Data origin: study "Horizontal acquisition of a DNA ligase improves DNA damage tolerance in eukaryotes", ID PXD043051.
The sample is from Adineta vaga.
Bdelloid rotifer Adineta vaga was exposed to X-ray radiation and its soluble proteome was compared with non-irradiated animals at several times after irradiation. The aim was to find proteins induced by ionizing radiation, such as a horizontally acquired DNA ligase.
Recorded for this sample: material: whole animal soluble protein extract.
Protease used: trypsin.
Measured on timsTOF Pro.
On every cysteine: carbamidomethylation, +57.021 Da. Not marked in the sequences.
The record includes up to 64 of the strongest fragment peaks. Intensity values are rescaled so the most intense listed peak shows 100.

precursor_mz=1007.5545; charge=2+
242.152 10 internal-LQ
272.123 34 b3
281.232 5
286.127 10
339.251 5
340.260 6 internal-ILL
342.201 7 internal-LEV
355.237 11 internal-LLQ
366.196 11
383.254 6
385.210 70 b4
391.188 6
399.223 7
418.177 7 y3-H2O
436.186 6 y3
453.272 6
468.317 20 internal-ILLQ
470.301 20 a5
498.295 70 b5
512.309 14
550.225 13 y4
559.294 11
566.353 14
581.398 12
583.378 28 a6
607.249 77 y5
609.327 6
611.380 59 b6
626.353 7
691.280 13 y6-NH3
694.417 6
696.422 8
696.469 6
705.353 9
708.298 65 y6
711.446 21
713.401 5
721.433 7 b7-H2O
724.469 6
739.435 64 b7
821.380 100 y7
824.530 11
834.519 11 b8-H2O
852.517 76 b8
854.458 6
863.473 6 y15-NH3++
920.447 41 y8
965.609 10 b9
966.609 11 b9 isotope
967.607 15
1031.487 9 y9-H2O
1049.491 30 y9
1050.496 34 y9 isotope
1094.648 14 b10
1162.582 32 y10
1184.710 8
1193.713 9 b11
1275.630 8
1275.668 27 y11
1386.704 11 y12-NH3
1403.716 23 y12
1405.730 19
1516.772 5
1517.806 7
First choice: DGVILLQLLEVLTGNECK
Certainty: 0.99
Also possible: n/a
PTMs: only the fixed ones
Formula: C88H152N22O29S
Calculated monoisotopic mass: 2013.0816 Da
Backbone bonds with an ion: 13 of 17
Stretches of unproven order: D1-V3, E16-K18